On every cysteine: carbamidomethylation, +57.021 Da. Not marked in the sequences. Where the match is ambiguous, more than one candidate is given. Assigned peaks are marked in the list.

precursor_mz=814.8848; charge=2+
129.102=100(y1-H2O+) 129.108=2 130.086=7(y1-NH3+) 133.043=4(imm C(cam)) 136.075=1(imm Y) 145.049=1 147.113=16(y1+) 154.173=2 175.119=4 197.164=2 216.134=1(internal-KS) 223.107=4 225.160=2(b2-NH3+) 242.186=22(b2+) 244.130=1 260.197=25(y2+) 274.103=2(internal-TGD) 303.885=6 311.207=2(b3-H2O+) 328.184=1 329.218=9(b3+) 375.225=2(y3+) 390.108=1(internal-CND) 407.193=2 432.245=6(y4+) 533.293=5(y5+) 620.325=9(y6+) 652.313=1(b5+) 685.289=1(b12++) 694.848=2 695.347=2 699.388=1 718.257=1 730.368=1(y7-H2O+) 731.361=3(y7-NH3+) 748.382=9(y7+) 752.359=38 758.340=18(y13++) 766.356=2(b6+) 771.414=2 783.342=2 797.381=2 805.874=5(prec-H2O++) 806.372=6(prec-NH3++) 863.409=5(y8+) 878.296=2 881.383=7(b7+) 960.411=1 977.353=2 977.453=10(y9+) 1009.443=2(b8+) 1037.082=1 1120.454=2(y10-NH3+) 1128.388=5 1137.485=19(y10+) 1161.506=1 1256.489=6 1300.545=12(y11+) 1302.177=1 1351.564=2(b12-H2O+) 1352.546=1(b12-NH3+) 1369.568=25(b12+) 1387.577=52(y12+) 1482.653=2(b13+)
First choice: LKSYCNDQSTGDIK, probability 99%
Formula: C67H109N19O26S
Calculated monoisotopic mass: 1627.7512 Da
Backbone bonds with an ion: 13 of 13
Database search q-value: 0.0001
Neutral mass: 1627.755 Da

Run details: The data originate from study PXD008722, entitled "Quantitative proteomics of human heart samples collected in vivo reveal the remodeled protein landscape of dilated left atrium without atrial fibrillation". In terms of species, the sample is from Homo sapiens. Sample details: material: right atrium biopsy; clinical group: mitral valve regurgitation; fraction: 6. Digestion: trypsin. The measurements used Q Exactive as the mass spectrometer and HCD for fragmentation.